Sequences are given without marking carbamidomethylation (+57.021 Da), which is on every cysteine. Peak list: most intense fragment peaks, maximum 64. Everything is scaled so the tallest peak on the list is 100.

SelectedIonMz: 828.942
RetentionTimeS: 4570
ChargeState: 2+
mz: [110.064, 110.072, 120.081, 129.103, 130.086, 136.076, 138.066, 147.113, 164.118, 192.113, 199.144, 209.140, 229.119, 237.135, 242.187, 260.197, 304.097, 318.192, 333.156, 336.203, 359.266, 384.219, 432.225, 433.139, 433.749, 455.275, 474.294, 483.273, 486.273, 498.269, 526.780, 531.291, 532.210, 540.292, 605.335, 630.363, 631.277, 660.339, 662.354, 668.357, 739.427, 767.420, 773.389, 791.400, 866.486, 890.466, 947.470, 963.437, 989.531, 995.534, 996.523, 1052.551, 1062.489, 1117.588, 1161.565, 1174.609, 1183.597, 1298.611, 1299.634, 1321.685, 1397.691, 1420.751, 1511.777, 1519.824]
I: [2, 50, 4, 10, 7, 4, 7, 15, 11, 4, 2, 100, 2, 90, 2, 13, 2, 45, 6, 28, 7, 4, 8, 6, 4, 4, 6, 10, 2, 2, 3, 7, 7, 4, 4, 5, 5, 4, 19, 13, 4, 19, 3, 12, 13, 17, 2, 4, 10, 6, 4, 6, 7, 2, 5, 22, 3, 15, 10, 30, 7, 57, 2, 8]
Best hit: HVVFGQVVEGMDVIK [very strong]
Modifications: none
Molecular formula: C75H121N19O21S
Intensity explained: 88%
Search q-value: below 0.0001
Order not shown by the fragments: none
Marked peaks: Imm-H (110.072), Imm-F (120.081), y1-H2O (129.103), y1-NH3 (130.086), y1 (147.113), internal VV (199.144), a2 (209.140), internal VE (229.119), b2 (237.135), y2-H2O (242.187), y2 (260.197), internal GMD (304.097), b3-H2O (318.192), internal FGQ (333.156), b3 (336.203), y3 (359.266), b7^2+ (384.219), internal VFGQ (432.225), internal EGMD (433.139), b8^2+ (433.749), a4 (455.275), y4 (474.294), b4 (483.273), b9^2+ (498.269), b10^2+ (526.780), b5 (540.292), y5 (605.335), y6 (662.354), b6 (668.357), a7 (739.427), b7 (767.420), y7-H2O (773.389), y7 (791.400), b8 (866.486), y8 (890.466), y9 (989.531), b9 (995.534), b10 (1052.551), y10 (1117.588), y11 (1174.609), b11 (1183.597), b12 (1298.611), y12 (1321.685), b13 (1397.691), y13 (1420.751), y14 (1519.824)

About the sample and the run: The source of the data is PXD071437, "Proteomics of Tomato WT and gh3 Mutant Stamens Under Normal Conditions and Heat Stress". Species sampled: Solanum lycopersicum. Recorded for this sample: strain: Micro-Tom; material: stamens from 10 mm floral buds. Proteolysis was carried out with trypsin. Instrument | Q Exactive.